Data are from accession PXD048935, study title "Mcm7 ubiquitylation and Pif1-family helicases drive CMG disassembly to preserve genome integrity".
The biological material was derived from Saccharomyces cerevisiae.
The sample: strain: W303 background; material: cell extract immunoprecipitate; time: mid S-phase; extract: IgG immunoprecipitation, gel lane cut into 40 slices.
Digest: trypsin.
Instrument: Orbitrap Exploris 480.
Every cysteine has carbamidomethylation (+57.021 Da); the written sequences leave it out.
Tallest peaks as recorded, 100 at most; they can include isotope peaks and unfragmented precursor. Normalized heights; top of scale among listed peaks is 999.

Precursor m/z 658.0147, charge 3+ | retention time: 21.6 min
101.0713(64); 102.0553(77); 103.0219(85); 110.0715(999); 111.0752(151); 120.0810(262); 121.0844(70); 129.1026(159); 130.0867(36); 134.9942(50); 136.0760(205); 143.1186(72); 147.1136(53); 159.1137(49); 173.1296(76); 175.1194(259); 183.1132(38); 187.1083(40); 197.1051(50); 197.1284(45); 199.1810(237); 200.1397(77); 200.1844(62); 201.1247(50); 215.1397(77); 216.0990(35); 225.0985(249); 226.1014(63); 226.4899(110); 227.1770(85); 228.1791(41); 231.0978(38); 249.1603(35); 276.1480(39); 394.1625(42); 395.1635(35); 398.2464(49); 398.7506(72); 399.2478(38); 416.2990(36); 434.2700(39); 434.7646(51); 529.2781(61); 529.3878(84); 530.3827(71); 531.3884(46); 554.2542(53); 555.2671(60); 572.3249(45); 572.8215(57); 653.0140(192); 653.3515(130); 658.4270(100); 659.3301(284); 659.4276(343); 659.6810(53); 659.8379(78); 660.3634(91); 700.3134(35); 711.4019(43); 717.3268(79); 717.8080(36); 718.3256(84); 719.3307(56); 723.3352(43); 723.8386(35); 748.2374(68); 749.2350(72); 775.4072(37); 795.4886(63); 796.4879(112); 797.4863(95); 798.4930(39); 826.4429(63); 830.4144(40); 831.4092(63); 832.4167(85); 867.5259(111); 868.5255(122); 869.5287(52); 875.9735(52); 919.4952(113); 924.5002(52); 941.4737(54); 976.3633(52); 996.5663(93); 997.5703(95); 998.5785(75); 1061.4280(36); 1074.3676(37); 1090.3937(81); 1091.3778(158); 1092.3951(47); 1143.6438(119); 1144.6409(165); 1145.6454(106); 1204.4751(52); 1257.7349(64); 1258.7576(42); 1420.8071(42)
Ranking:
* HSVTEYIFEAHEIIKR	almost certain
Elemental formula: C90H138N24O26
Theoretical neutral mass: 1971.0214 Da
Mass error: +0.4 ppm
Explained intensity: 32%
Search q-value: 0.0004
Protein's organism: Saccharomyces cerevisiae
Measured neutral mass: 1971.022 Da
Residues whose order the peaks leave open: H1-S2, V3-E5, F8-A10, H11-E12, I14-K15
Assigned peaks: 175.1194 [y1 +R] | 416.2990 [y3 +IK] | 529.3878 [y4 +I] | 795.4886 [y6 +HE] | 398.2464 [y6²⁺] | 225.0985 [b2 +HS] | 554.2542 [b5 +VTE] | 717.3268 [b6 +Y] | 830.4144 [b7 +I] | 200.1397 [y3-NH3²⁺] | 197.1051 [a2] | 394.1625 [internal TEY] | 102.0553 [Imm-E] | 110.0715 [Imm-H] | 120.0810 [Imm-F] | 136.0760 [Imm-Y] | 111.0752 [Imm-H+i] | 121.0844 [Imm-F+i] | 226.1014 [b2+i]